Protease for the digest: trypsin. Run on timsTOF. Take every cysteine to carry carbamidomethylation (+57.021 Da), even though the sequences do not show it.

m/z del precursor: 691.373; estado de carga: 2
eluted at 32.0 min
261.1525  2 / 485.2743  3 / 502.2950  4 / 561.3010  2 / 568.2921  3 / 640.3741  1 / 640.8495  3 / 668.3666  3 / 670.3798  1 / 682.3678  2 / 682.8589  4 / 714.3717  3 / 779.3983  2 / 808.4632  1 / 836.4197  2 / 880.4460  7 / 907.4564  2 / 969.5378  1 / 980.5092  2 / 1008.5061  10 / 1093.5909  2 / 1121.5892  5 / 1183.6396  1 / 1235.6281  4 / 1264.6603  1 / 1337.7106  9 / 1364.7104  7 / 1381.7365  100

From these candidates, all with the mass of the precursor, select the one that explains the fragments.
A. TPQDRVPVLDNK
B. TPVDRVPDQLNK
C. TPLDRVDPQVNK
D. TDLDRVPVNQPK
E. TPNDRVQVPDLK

Candidate B: TPVDRVPDQLNK.

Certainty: high, 99%
Identified fragments:
261.1525 y(2)
485.2743 y(8)^2+
502.2950 y(4)
561.3010 b(10)^2+
640.3741 a(6)
640.8495 y(11)^2+
668.3666 b(6)
682.3678 prec-H2O^2+
682.8589 prec-NH3^2+
714.3717 y(6)
880.4460 b(8)
969.5378 y(8)
980.5092 a(9)
1008.5061 b(9)
1093.5909 a(10)
1121.5892 b(10)
1183.6396 y(10)
1235.6281 b(11)
1381.7365 prec